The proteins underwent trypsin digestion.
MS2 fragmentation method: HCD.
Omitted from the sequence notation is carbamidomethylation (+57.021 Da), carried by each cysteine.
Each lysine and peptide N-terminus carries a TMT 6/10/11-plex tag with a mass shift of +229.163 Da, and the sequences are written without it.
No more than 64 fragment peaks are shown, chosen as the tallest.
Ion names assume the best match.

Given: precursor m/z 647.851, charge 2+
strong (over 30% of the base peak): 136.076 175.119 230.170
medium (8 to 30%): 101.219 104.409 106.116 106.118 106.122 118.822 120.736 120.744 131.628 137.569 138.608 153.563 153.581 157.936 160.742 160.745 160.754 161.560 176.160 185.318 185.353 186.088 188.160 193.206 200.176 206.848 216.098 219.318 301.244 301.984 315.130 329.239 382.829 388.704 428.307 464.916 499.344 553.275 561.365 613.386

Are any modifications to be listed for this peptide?
Nope.

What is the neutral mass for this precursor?
Mass (neutral) 1293.687 Da, computed as (m/z − 1.00728) × 2.

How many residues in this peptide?
Its length is 9 residues.

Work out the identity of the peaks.
* 136.076 = imm Y
* 175.119 = y1
* 230.170 = intact tag
* 301.244 = a1
* 315.130 = internal-ANE
* 329.239 = b1
* 428.307 = b2
* 499.344 = b3
* 553.275 = y4
* 613.386 = b4

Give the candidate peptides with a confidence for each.
VVANEYSQR
Posterior probability: 99%
Not ruled out: none

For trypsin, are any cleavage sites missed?
Zero.

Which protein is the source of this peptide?
Microtubule-associated protein Jupiter (Jupiter, Q9I7K0), residues 174 to 182; the same sequence is also encoded elsewhere (other genes: 1).